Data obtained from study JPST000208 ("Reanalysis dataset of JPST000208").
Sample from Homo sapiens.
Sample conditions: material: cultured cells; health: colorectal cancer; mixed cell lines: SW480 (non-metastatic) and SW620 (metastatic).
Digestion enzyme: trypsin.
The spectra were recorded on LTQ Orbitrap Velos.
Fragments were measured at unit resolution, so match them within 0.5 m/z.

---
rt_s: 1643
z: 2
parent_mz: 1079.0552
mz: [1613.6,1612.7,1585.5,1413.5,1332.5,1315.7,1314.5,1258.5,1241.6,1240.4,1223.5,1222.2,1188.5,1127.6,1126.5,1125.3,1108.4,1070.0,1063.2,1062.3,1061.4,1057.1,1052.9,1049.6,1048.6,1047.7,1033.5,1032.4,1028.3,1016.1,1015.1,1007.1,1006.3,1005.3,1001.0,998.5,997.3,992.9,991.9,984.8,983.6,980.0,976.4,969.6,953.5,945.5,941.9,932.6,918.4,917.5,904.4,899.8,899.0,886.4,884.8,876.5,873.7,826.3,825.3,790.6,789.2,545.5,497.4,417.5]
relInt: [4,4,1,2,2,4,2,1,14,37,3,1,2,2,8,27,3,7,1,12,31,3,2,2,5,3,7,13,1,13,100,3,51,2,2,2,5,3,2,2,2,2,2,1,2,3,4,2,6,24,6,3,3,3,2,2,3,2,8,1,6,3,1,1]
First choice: RLQGQLEQGDDTAAERLEK
Probability correct: 99%
Modified residues: none
Formula: C88H149N29O34
Calculated mass: 2156.0822 Da
Precursor mass error: +6.3 ppm
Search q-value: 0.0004
Protein's organism: Homo sapiens
Residues the ladder does not order: R1-E7, G9-D10, T12-E15, R16-E18
Labelled peaks: [(1006.3, "b18++"), (1240.4, "b11+"), (1125.3, "b10+"), (917.5, "y8+"), (1241.6, "b11+ isotope"), (1032.4, "y9+"), (825.3, "b7+"), (1070.0, "prec-H2O++"), (1033.5, "y9+ isotope"), (918.4, "y8+ isotope"), (1613.6, "b15+ isotope"), (1612.7, "b15+"), (545.5, "y4+"), (1108.4, "b10-NH3+"), (1223.5, "b11-NH3+"), (826.3, "b7+ isotope"), (953.5, "b8+")]